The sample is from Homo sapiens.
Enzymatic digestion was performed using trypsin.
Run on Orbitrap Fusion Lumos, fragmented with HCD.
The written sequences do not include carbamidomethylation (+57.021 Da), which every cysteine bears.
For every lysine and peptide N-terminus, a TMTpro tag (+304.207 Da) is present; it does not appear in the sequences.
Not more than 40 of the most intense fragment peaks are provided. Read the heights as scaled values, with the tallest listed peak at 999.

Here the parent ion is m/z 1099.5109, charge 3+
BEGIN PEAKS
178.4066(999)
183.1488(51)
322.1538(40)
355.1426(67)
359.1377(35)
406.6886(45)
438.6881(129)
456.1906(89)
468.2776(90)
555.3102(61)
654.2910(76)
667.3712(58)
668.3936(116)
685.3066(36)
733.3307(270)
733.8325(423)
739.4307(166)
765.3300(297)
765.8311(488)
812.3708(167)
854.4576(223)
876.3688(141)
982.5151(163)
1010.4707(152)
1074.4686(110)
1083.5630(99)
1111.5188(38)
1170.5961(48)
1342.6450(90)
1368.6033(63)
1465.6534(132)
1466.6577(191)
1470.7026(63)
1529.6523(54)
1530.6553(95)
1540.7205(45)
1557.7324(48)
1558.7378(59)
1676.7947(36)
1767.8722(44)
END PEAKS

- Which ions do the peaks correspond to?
  322.1538 is y2 | 355.1426 is int PPC | 359.1377 is int PCT | 406.6886 is y7-CH4SO++ | 438.6881 is y7++ | 456.1906 is int PPCT | 468.2776 is b1 | 555.3102 is b2 | 654.2910 is int PPCTPT | 668.3936 is b3 | 733.3307 is y13-CH4SO++ | 733.8325 is y13-CH4SO++ isotope | 739.4307 is b4 | 765.3300 is y13++ | 765.8311 is y13++ isotope | 812.3708 is y7-CH4SO | 854.4576 is b5 | 876.3688 is y7 | 982.5151 is b6 | 1010.4707 is y9-CH4SO | 1074.4686 is y9 | 1083.5630 is b7 | 1111.5188 is y10-CH4SO | 1170.5961 is b8 | 1342.6450 is b10 | 1368.6033 is y12-CH4SO | 1465.6534 is y13-CH4SO | 1466.6577 is y13-CH4SO isotope | 1470.7026 is b11 | 1529.6523 is y13 | 1530.6553 is y13 isotope | 1540.7205 is b12-NH3 | 1557.7324 is b12 | 1558.7378 is b12 isotope | 1767.8722 is b14

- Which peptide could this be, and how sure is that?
  YSLADQTSGDQSPLPPCTPTPPCAEM(ox)R
Assignment confidence: 0.99

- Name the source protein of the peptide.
  Tyrosine-protein phosphatase non-receptor type 11 (PTPN11, Q06124), residues 547 to 573.

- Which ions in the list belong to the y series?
  y2, y7, y9 and y13.

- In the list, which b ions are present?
  b1, b2, b3, b4, b5, b6, b7, b8, b10, b11, b12 and b14.